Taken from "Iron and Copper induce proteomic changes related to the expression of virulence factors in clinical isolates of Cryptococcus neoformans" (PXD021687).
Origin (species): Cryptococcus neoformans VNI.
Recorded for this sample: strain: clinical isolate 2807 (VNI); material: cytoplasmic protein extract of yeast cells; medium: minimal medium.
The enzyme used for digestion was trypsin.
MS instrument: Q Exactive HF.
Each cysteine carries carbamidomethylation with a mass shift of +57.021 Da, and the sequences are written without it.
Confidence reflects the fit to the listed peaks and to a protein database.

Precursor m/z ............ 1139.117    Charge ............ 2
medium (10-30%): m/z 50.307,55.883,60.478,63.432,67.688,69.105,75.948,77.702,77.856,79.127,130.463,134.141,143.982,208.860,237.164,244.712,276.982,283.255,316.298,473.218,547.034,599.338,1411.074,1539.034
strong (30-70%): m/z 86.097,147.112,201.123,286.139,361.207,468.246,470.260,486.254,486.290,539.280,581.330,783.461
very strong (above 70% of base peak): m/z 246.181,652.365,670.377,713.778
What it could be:
* SILGDIAILTGGTVFTDELDVK (confidence 0.90)
Formula: C102H169N23O35
Explained intensity: 52%
Bonds covered: 8 of 21
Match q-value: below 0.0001
From protein: Hsp60-like protein (CNAG_03891, J9VJ21)
Location: 313-334
Observed mass: 2276.219 Da
Stretches of unproven order: S1-I2, L3-D5, L9-L19
Annotation: imm. L/I at 86.10, y(1) at 147.11, b(2) at 201.12, y(2) at 246.18, internal-LGD at 286.14, y(3) at 361.21, b(5)-H2O at 468.25, b(5) at 486.25, b(6)-H2O at 581.33, b(6) at 599.34, b(7)-H2O at 652.37, b(7) at 670.38, b(8) at 783.46